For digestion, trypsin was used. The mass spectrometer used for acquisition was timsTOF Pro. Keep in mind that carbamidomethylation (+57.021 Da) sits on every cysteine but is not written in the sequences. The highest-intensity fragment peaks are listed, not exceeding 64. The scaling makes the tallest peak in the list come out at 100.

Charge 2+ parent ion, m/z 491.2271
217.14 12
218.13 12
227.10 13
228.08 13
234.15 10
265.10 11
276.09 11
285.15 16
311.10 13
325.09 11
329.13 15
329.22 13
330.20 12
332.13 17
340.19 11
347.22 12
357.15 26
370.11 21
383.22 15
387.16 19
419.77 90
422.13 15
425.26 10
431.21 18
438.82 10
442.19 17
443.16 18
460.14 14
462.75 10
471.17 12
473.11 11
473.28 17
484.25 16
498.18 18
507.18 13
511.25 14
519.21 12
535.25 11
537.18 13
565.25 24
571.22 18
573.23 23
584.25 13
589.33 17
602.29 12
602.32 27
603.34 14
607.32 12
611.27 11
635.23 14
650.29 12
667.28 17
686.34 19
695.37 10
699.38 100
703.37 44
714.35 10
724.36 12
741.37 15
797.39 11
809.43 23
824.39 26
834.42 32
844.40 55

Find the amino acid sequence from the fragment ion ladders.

From precursor m/z 491.2271 and charge 2+, the neutral mass comes to 980.440 Da.

The y ladder begins at 19.018 (water plus a proton) and is read from the C-terminus:
y2 234.15: +215.13 = tentatively K + S, order unknown
y3 347.22: +113.07 = L/I
y5 589.33: +242.11 = tentatively E + L/I, or N + Q, order unknown
y6 703.37: +114.04 = N
y7 834.42: +131.05 = M
What remains between the final y ion and the whole peptide (MH+)? 147.03 = M(+15.99)

b series, read from the N-terminus, starting from a proton (1.007):
b(n) 507.18: +506.17 = residues not identified by this step
b(n) 635.23: +128.05 = Q
The whole peptide (MH+ - H2O) lies 328.21 above the last b ion, matching residues not identified by this step

Across the two ladders, b 507.18 to the complement of y 589.33: 114.06 = N

From these steps alone: M[Oxidation]MNNQL[215.13 Da]. Leu and Ile weigh the same, so both are written L.

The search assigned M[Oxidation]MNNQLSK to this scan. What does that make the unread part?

215.13 Da is SK, whose residues add up to 215.127.
The peptide's calculated mass is 980.442 Da.

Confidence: high
Peak assignments:
234.15 y2
329.13 b3-CH4SO
329.22 y3-H2O
330.20 y3-NH3
347.22 y3
507.18 b4
589.33 y5
635.23 b5
686.34 y6-NH3
703.37 y6
834.42 y7